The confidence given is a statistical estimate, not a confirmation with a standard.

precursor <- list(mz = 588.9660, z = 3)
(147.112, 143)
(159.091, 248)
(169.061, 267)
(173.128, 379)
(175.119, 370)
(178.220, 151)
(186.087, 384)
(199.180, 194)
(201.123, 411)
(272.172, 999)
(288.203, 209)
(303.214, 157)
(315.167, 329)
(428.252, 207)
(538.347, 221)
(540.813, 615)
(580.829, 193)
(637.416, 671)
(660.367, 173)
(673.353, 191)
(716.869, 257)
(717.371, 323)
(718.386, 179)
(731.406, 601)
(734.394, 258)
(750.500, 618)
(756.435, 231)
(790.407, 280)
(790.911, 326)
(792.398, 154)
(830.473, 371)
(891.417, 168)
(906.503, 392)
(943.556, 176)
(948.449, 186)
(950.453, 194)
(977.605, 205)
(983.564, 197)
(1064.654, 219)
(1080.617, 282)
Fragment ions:
- y1 +R, 175.119
- y2 +K, 303.214
- y5 +EVE, 660.367
- y6 +A, 731.406
- y7 +V, 830.473
- y8 +L, 943.556
- y11++ +TD(+57.02)E, 673.353
- y12++ +S, 716.869
- y13++ +F, 790.407
- b2 +GQ, 186.087
- b2-NH3, 169.061
- y12++ M+1, 717.371
- y13++ M+1, 790.911
Top hit: GQFSTD(+57.02)ELVAEVEKR (0.40); alternatively GQFSTDE(+57.02)LVAEVEKR (0.35); alternatively something unlisted (0.25)
Same sequence; the site is what is uncertain.

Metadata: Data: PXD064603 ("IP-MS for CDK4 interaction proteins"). The sample derives from Homo sapiens. Sample details: strain: HEK-293T; material: cells; genotype: Flag-CDK4 overexpression; treatment: anti-Flag immunoprecipitation; time: 48 h after transfection; extract: Flag M2-agarose pull-down, SDS-PAGE. Digested with trypsin. Spectra were recorded on Orbitrap Fusion Lumos using HCD fragmentation.